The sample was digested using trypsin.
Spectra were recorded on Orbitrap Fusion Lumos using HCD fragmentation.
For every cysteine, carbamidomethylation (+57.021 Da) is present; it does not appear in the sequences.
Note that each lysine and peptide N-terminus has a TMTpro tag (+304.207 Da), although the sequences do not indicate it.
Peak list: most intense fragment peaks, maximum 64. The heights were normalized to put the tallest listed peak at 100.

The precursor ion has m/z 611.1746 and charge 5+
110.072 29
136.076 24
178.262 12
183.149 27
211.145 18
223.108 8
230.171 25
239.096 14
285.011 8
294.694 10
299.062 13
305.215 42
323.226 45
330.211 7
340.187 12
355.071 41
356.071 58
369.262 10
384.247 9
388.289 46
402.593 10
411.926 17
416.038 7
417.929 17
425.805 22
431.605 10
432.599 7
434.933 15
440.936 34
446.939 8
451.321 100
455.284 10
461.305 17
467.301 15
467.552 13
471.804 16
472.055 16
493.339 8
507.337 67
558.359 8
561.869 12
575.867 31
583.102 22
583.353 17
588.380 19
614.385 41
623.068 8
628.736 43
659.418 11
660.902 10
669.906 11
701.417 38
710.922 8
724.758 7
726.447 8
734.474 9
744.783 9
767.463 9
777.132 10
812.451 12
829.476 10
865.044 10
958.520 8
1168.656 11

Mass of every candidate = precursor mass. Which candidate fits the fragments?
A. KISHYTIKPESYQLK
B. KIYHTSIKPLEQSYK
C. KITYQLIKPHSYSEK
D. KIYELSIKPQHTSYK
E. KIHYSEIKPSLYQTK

B = KIYHTSIKPLEQSYK. Matched b and y ion counts: 8 for A, 16 for B, 3 for C, 6 for D and 5 for E.

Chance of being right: 99%
Ions assigned: 110.072 = H immonium; 136.076 = Y immonium; 183.149 = int(PL-CO); 211.145 = int(PL); 305.215 = tag ion; 340.187 = int(PLE); 369.262 = b1^2; 384.247 = b4^3; 417.929 = b5^3; 425.805 = b2^2; 446.939 = b6^3; 451.321 = y1; 507.337 = b3^2; 575.867 = b4^2; 614.385 = y2; 628.736 = b8^3; 660.902 = b6-H2O^2; 669.906 = b6^2; 701.417 = y3; 726.447 = b7^2; 734.474 = int(TSIK); 812.451 = y4-NH3; 829.476 = y4; 958.520 = y5; 1168.656 = y7